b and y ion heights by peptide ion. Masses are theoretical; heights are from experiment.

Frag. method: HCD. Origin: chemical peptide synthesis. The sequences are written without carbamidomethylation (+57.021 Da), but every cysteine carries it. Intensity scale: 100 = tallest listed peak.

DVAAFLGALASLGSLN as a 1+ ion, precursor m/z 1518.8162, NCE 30
- 215.103 3 (b2)
- 246.145 1 (y2)
- 286.140 13 (b3)
- 357.177 38 (b4)
- 503.282 5 (y5)
- 504.245 36 (b5)
- 590.314 4 (y6)
- 617.329 31 (b6)
- 661.352 4 (y7)
- 674.351 37 (b7)
- 745.388 100 (b8)
- 774.436 2 (y8)
- 858.472 42 (b9)
- 929.509 20 (b10)
- 1016.541 6 (b11)

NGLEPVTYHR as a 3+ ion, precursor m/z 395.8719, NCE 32
- 156.593 2 (y2++)
- 172.072 15 (b2)
- 175.119 37 (y1)
- 238.124 4 (y3++)
- 285.156 10 (b3)
- 288.648 13 (y4++)
- 312.178 31 (y2)
- 338.182 6 (y5++)
- 386.709 31 (y6++)
- 414.198 3 (b4)
- 475.241 40 (y3)
- 576.289 100 (y4)
- 675.357 31 (y5)
- 772.410 25 (y6)
- 901.453 3 (y7)

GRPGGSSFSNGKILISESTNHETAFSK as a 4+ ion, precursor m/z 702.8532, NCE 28
- 147.113 29 (y1)
- 214.130 29 (b2)
- 234.145 57 (y2)
- 381.213 14 (y3)
- 410.203 14 (y7++)
- 553.298 14 (y5)
- 561.265 43 (y10++)
- 566.778 29 (b12++)
- 599.290 43 (b7)
- 623.320 100 (b13++)
- 659.341 29 (y18+++)
- 669.302 43 (y12++)
- 679.862 57 (b14++)
- 682.341 29 (y6)
- 725.844 71 (y13++)
- 736.404 29 (b15++)
- 746.358 29 (b8)
- 752.705 29 (b22+++)
- 782.386 71 (y14++)
- 786.388 14 (b23+++)
- 810.067 29 (b24+++)
- 819.400 29 (y7)
- 833.390 29 (b9)
- 838.928 57 (y15++)
- 865.761 14 (y25+++)
- 947.433 29 (b10)
- 1004.454 43 (b11)
- 1337.597 14 (y12)

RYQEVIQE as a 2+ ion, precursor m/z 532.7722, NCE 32
- 148.060 21 (y1)
- 276.119 16 (y2)
- 289.140 5 (b4++)
- 320.172 2 (b2)
- 338.674 3 (b5++)
- 389.203 3 (y3)
- 448.230 7 (b3)
- 577.273 61 (b4)
- 676.341 100 (b5)
- 789.425 79 (b6)
- 917.484 21 (b7)

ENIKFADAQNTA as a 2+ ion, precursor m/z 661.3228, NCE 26
- 191.103 85 (y2)
- 244.093 73 (b2)
- 305.146 31 (y3)
- 357.177 23 (b3)
- 433.204 12 (y4)
- 445.224 12 (b8++)
- 509.254 23 (b9++)
- 566.275 42 (b10++)
- 616.799 100 (b11++)
- 632.340 27 (b5)
- 703.377 42 (b6)
- 818.404 38 (b7)
- 889.441 50 (b8)
- 965.469 19 (y9)
- 1017.500 96 (b9)
- 1078.553 15 (y10)
- 1131.543 62 (b10)

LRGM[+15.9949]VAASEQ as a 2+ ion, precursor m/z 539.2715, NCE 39
- 147.076 100 (y1)
- 270.192 6 (b2)
- 276.119 4 (y2)
- 287.163 4 (b5++)
- 322.681 6 (b6++)
- 327.214 1 (b3)
- 358.200 1 (b7++)
- 363.151 3 (y3)
- 474.249 9 (b4)
- 573.318 17 (b5)
- 644.355 20 (b6)
- 715.392 21 (b7)
- 802.424 10 (b8)
- 931.467 9 (b9)

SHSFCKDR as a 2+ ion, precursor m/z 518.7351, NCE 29
- 175.119 17 (y1)
- 225.098 79 (b2)
- 290.146 2 (y2)
- 312.130 13 (b3)
- 406.690 2 (y6++)
- 475.219 24 (y7++)
- 578.271 7 (y4)
- 725.340 26 (y5)
- 812.372 100 (y6)
- 862.351 1 (b7)

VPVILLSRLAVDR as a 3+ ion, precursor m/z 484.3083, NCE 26
- 175.119 16 (y1)
- 197.128 84 (b2)
- 296.197 16 (b3)
- 408.738 11 (y7++)
- 465.280 32 (y8++)
- 521.822 53 (y9++)
- 578.364 100 (y10++)
- 627.898 90 (y11++)
- 676.425 68 (y12++)

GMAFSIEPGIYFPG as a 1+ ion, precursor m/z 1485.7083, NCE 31
- 173.092 43 (y2)
- 189.069 8 (b2)
- 260.106 32 (b3)
- 320.160 29 (y3)
- 407.175 18 (b4)
- 494.207 17 (b5)
- 607.291 9 (b6)
- 736.333 18 (b7)
- 750.382 100 (y7)
- 879.425 9 (y8)
- 890.408 12 (b9)
- 1003.492 30 (b10)
- 1166.555 13 (b11)
- 1313.623 12 (b12)

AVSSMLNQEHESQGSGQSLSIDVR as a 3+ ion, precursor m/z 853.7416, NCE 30
- 171.113 39 (b2)
- 175.119 16 (y1)
- 258.145 9 (b3)
- 274.187 100 (y2)
- 345.177 4 (b4)
- 389.214 15 (y3)
- 476.217 4 (b5)
- 502.298 8 (y4)
- 589.330 39 (y5)
- 702.414 21 (y6)
- 789.446 42 (y7)
- 800.390 12 (y15++)
- 831.403 2 (b8)
- 864.911 4 (y16++)
- 917.505 8 (y8)
- 928.940 5 (y17++)
- 974.527 24 (y9)
- 985.962 24 (y18++)
- 1042.504 31 (y19++)
- 1061.559 11 (y10)
- 1108.024 11 (y20++)
- 1118.580 29 (y11)
- 1143.519 5 (b22++)
- 1151.540 12 (y21++)
- 1195.056 47 (y22++)
- 1246.639 6 (y12)
- 1313.579 4 (b12)
- 1333.671 16 (y13)
- 1441.638 2 (b13)
- 1462.713 9 (y14)
- 1599.772 5 (y15)

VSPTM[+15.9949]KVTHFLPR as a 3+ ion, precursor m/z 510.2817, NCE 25
- 175.119 3 (y1)
- 187.108 22 (b2)
- 272.172 3 (y2)
- 335.195 3 (y5++)
- 385.256 3 (y3)
- 499.260 3 (b9++)
- 532.324 7 (y4)
- 572.818 7 (y9++)
- 623.342 10 (y10++)
- 669.383 3 (y5)
- 671.869 100 (y11++)
- 715.385 17 (y12++)
- 770.431 3 (y6)

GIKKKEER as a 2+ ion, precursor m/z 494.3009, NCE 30
- 171.113 6 (b2)
- 175.119 30 (y1)
- 299.208 4 (b3)
- 304.162 32 (y2)
- 345.201 6 (y5++)
- 409.248 100 (y6++)
- 427.303 7 (b4)
- 433.204 16 (y3)
- 465.790 7 (y7++)
- 561.299 57 (y4)
- 684.440 12 (b6)
- 689.394 83 (y5)
- 813.483 7 (b7)
- 817.489 32 (y6)